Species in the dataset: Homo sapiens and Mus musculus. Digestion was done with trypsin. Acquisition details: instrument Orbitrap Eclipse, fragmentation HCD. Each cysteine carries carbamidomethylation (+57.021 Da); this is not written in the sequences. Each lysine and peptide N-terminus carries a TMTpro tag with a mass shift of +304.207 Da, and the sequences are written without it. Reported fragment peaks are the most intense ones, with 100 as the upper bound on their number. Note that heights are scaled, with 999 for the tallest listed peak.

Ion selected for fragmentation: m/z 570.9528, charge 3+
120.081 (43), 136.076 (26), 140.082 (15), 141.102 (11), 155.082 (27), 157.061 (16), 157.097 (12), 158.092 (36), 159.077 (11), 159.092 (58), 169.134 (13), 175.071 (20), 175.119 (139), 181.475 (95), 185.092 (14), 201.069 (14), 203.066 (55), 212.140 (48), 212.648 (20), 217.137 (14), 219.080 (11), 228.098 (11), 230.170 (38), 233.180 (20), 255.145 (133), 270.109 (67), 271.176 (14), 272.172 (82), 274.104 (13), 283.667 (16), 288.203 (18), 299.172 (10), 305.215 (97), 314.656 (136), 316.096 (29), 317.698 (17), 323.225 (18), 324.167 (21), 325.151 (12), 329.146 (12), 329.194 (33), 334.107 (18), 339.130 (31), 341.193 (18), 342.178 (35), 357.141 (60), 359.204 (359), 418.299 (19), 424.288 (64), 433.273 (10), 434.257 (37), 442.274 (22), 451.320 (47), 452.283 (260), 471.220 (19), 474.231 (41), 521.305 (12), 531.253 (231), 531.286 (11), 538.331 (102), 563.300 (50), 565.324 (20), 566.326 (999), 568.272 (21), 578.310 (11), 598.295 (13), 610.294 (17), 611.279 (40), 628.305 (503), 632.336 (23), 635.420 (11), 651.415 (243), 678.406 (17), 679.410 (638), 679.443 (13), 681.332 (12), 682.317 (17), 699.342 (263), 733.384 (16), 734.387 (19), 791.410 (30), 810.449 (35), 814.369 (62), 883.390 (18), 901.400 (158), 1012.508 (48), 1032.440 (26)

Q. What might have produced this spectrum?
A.
* FNLMSDAPGDSPR | 99%

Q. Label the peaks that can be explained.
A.
immonium F 120.081
internal PG 155.082
internal SP-CO 157.097
y1-NH3 158.092
internal SD-CO 175.071
y1 175.119
internal SP 185.092
internal MS-H2O 201.069
internal SD 203.066
internal MS 219.080
y2-NH3 255.145
internal PGD 270.109
y2 272.172
internal SDA 274.104
tag ion 305.215
y6(2+) 314.656
internal MSD-H2O 316.096
internal MSD 334.107
y3-H2O 341.193
y3-NH3 342.178
internal PGDS 357.141
y3 359.204
a1 424.288
b1 452.283
y4 474.231
y5 531.253
a2 538.331
b2 566.326
y6-H2O 610.294
y6-NH3 611.279
y6 628.305
a3 651.415
b3 679.410
y7-H2O 681.332
y7-NH3 682.317
y7 699.342
b4 810.449
y8 814.369
y9-H2O 883.390
y9 901.400
b6 1012.508
y10 1032.440

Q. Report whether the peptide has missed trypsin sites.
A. There are none.

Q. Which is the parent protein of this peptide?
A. Protocadherin-1 (PCDH1, Q08174, Homo sapiens), residues 939 to 951 (not unique: other genes encoding it, 1).

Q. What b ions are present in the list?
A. b1, b2, b3, b4 and b6.